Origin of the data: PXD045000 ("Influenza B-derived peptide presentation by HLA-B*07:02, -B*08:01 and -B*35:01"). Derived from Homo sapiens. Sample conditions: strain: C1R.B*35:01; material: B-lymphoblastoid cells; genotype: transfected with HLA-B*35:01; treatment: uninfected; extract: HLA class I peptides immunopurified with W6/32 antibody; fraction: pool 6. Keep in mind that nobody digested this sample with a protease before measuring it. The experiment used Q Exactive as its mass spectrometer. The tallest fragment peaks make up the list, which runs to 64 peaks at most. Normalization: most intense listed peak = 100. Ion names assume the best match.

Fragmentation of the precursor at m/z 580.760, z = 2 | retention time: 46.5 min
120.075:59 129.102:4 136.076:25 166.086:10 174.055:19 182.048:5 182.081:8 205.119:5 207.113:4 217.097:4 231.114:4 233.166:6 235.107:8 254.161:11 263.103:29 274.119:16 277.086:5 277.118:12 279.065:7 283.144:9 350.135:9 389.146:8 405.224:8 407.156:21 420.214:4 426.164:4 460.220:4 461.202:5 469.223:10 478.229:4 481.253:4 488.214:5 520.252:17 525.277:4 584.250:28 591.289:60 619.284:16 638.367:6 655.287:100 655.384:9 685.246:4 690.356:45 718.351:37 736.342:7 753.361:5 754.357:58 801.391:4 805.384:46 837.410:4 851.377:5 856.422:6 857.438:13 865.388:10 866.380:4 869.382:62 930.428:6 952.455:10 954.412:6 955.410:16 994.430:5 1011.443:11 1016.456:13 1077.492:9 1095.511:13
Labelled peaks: y1 at 166.086; y3 at 469.223; y4 at 584.250; y5 at 655.287; y6 at 754.357; y7 at 869.382; y8 at 1016.456; b4 at 407.156; y3-CH4SO at 405.224; y4-CH4SO at 520.252; y5-CH4SO at 591.289; y6-CH4SO at 690.356; y6-H2O at 736.342; y7-CH4SO at 805.384; y7-H2O at 851.377; y8-CH4SO at 952.455; b3-H2O at 274.119; b4-H2O at 389.146; b5-H2O at 488.214; internal-SFD at 350.135
Hits:
1. GSFDVADRM[Oxidation]F (confidence 99%)
Calculated monoisotopic mass: 1159.4968 Da
Bond coverage: 7 of 9
Source protein: WD repeat- and FYVE domain-containing protein 4 (WDFY4, Q6ZS81)
Residues: 2661-2670
Precursor neutral mass: 1159.505 Da